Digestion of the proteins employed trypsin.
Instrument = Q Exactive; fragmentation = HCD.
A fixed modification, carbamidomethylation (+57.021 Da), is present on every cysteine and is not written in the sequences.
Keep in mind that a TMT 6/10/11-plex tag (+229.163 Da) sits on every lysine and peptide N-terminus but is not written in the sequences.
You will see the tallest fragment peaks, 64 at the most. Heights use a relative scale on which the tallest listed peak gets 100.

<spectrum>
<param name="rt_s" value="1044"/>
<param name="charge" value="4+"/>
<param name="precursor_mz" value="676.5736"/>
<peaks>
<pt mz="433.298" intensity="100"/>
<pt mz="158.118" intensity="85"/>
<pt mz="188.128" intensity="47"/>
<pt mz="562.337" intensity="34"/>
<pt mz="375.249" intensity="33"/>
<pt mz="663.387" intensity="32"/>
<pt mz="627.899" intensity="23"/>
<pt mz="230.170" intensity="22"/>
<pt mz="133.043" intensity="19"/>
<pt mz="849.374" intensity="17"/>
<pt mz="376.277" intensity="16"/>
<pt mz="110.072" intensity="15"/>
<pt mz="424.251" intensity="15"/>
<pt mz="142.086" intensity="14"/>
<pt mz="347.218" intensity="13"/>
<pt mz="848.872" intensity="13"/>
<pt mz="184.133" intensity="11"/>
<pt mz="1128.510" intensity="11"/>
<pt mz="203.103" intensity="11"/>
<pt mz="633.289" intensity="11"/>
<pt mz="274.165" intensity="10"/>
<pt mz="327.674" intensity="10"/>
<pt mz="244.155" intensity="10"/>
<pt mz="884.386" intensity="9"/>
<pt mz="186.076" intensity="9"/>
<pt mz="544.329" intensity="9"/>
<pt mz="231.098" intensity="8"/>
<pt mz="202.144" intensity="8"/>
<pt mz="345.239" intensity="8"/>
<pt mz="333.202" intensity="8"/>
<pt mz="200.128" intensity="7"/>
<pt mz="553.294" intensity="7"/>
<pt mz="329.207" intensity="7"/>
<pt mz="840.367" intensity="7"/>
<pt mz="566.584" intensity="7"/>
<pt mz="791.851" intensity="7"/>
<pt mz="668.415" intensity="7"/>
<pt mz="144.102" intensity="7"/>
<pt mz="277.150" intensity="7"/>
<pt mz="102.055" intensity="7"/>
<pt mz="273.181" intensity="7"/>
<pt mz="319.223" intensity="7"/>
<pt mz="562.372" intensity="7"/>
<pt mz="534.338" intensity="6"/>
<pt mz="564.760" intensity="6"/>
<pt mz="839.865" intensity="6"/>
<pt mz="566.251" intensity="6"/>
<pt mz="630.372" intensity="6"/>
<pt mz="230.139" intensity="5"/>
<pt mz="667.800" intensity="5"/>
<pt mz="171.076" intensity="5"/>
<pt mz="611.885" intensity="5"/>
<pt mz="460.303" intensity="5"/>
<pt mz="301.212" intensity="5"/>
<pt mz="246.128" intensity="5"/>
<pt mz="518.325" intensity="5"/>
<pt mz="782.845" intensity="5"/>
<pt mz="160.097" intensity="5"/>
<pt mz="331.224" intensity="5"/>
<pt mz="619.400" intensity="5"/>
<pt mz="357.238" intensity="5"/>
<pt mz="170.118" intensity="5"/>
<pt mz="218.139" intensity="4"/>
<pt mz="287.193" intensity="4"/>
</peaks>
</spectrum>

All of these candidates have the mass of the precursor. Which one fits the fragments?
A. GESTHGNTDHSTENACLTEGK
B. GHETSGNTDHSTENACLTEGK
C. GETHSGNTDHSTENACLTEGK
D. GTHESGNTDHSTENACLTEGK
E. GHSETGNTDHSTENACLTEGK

Candidate B. A count of matched b and y ions gives 12 for A, 16 for B, 13 for C, 13 for D and 13 for E.

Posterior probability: 99%
Ion assignments:
102.06 → Imm-E
110.07 → Imm-H
133.04 → Imm-C(cam)
203.10 → int(ET-CO)
230.17 → tag ion
231.10 → int(ET)
277.15 → b3^2
287.19 → b1
327.67 → b4^2
376.28 → y1
424.25 → b2
433.30 → y2
544.33 → y3-H2O
553.29 → b3
562.34 → y3
564.76 → b9^2
566.25 → b14^3
566.58 → b14^3 isotope
633.29 → b10^2
663.39 → y4
667.80 → b11-H2O^2
782.85 → b13-H2O^2
791.85 → b13^2
839.87 → b14-H2O^2
840.37 → b14-NH3^2
848.87 → b14^2
849.37 → b14^2 isotope
884.39 → b15^2
1128.51 → b9